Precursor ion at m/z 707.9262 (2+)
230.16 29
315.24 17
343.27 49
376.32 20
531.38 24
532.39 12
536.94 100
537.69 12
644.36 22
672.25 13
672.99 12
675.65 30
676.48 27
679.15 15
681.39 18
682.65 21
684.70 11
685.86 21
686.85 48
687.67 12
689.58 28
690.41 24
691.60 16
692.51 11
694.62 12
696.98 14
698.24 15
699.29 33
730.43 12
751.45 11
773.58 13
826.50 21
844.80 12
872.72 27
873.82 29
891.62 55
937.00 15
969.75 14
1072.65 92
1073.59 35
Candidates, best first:
1. [TMT6plex]-LPPSFPGNK[TMT6plex] (prob. 90%)
Chemical formula: C61[13C]8H109N13[15N]2O16; Mass error: -0.5 ppm; Explained intensity: 37%; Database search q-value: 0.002; Species: Homo sapiens; Neutral mass: 1413.838 Da; Order not fixed by the main ion series: P2-F5, P6-N8
Labelled peaks: 315.24 is a1, 343.27 is b1, 376.32 is y1, 536.94 is y8^2, 644.36 is y4, 699.29 is p-18^2, 1072.65 is y8, 1073.59 is y8 isotope

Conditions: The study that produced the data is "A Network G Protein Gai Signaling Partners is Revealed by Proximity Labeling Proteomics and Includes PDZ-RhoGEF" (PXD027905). The sample was sourced from Homo sapiens. Proteins were subjected to digestion with trypsin. Tandem mass spectra were obtained on Orbitrap Fusion by means of CID fragmentation. Fragment tolerance: 0.5 m/z.